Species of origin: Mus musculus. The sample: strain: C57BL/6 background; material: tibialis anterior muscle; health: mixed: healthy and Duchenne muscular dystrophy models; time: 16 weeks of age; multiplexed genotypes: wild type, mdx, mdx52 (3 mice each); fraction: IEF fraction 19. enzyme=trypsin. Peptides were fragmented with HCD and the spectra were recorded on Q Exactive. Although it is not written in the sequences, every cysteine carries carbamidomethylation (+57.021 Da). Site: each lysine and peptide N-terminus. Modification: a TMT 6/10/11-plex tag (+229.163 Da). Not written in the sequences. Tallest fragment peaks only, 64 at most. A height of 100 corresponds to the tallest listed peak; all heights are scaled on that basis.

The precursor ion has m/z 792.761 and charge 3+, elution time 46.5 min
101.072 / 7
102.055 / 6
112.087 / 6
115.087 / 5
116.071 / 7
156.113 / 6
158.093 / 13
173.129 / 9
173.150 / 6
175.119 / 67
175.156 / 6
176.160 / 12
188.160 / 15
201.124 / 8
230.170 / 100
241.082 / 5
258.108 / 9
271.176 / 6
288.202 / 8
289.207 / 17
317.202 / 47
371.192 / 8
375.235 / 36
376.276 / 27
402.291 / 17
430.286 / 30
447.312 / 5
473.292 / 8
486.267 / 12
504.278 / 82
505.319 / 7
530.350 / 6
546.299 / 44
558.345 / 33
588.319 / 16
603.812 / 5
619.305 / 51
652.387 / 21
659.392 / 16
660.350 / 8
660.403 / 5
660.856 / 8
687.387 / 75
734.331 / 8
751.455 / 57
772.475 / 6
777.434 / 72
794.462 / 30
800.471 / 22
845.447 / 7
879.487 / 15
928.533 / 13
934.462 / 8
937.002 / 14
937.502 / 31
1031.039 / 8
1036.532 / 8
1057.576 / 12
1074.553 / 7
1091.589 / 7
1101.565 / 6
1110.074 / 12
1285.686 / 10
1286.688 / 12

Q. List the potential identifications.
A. SIQEIQELDKDDESLR (0.99)

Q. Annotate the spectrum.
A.
* 101.07 = immonium Q
* 102.06 = immonium E
* 112.09 = immonium R-NH3
* 158.09 = y1-NH3
* 173.13 = internal SL-CO
* 175.12 = y1
* 201.12 = internal SL
* 230.17 = whole tag
* 258.11 = internal QE
* 271.18 = y2-NH3
* 288.20 = y2
* 289.21 = a1
* 317.20 = b1
* 371.19 = internal IQE
* 375.24 = y3
* 402.29 = a2
* 430.29 = b2
* 473.29 = internal DK
* 486.27 = y4-H2O
* 504.28 = y4
* 530.35 = a3
* 546.30 = y7^2
* 558.35 = b3
* 588.32 = internal DKD
* 603.81 = y8^2
* 619.31 = y5
* 659.39 = a4
* 660.35 = y9^2
* 660.86 = y9^2 isotope
* 687.39 = b4
* 734.33 = y6
* 772.48 = a5
* 800.47 = b5
* 845.45 = y12^2
* 879.49 = b11^2
* 928.53 = b6
* 937.00 = b12^2
* 1036.53 = b14-NH3^2
* 1057.58 = b7
* 1091.59 = y7
* 1285.69 = b9
* 1286.69 = b9 isotope